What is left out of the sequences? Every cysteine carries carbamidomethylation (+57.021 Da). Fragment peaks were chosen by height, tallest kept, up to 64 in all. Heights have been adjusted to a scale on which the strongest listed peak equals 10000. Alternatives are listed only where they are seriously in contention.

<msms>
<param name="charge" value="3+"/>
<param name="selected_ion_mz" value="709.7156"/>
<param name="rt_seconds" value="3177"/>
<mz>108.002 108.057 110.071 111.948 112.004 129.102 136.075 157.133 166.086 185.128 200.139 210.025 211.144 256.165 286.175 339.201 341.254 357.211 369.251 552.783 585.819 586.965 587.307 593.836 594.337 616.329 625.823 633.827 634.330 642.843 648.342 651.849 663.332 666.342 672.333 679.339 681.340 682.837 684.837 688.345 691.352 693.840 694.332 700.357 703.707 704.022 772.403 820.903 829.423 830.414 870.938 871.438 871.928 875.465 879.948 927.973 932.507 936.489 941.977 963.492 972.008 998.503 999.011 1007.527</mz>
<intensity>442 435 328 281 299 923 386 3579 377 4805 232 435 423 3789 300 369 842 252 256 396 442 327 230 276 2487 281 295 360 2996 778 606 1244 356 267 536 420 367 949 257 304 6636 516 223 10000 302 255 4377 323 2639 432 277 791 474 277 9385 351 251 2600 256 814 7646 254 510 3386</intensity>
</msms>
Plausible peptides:
1) IAAITNPSQRAEVERVKNM [very high, 99%]
Mods: none | Precursor error: -0.8 ppm | Matched intensity: 56% | Source protein: Unconventional myosin-Id (MYO1D, O94832) | Protein positions: 119-137 | Organism: Homo sapiens | Cleavage: one end was not made by the enzyme
Peak identities: a2 (157.133), b2 (185.128), b3 (256.165), internal AIT (286.175), a4 (341.254), internal AAIT (357.211), b4 (369.251), y10++ (616.329), y17+++ (648.342), parent-H2O+++ (703.707), y13++ (772.403), y14-NH3++ (820.903), y14++ (829.423), y15-H2O++ (870.938), y15-NH3++ (871.438), y15++ (879.948), y16-NH3++ (927.973), y16++ (936.489), y17-NH3++ (963.492), y17++ (972.008), y18-NH3++ (999.011), y18++ (1007.527)

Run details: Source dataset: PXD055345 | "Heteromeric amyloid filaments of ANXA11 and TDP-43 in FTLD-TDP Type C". The sample was taken from Homo sapiens. Sample conditions: material: prefrontal cortex, sarkosyl-insoluble filament extract; clinical group: FTLD-TDP type C; extract: sarkosyl-insoluble, chymotrypsin digest; fraction: 4. Proteins were subjected to digestion with chymotrypsin. The measurements used Q Exactive Plus as the mass spectrometer and HCD for fragmentation.